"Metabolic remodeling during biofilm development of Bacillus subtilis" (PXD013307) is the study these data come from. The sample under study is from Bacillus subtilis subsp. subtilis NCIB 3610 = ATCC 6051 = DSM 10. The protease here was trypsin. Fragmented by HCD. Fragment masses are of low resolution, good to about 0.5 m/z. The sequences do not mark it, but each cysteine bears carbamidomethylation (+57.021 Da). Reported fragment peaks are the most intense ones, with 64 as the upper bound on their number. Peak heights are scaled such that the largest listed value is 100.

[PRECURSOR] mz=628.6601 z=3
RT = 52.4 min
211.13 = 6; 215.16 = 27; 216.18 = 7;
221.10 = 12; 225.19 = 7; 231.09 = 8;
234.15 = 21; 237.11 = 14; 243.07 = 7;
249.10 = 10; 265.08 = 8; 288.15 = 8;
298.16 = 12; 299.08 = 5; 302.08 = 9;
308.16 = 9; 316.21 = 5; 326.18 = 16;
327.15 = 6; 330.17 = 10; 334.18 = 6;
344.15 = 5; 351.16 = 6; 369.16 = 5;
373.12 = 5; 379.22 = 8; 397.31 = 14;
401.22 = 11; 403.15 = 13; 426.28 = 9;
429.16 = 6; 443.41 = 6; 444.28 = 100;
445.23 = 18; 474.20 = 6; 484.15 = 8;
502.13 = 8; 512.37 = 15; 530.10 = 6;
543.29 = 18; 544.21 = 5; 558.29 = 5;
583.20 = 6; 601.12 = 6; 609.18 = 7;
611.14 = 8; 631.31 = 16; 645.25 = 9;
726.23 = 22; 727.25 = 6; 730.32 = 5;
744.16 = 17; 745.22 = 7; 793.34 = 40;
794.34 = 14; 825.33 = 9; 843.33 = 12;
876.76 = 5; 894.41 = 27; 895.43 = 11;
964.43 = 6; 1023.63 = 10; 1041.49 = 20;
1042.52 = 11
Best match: ELTADDVVFTYSVPLSK, probability 99%
Formula: C86H134N18O29 | Monoisotopic mass: 1882.9564 Da | Precursor error: +1.1 ppm | Cleavages seen: 11 of 16 | Protein: Oligopeptide-binding protein AppA (appA, P42061) | Measured neutral mass: 1882.958 Da
Annotated peaks:
- 215.16: a2
- 234.15: y2
- 243.07: b2
- 326.18: b3-H2O
- 330.17: y3-NH3
- 344.15: b3
- 397.31: y7^2
- 426.28: y4-H2O
- 444.28: y4
- 445.23: y4 iso1
- 512.37: y9-H2O^2
- 530.10: b5
- 543.29: y5
- 544.21: y5 iso1
- 645.25: b6
- 726.23: b7-H2O
- 727.25: b7-H2O iso1
- 744.16: b7
- 745.22: b7 iso1
- 793.34: y7
- 794.34: y7 iso1
- 825.33: b8-H2O
- 843.33: b8
- 894.41: y8
- 895.43: y8 iso1
- 1041.49: y9
- 1042.52: y9 iso1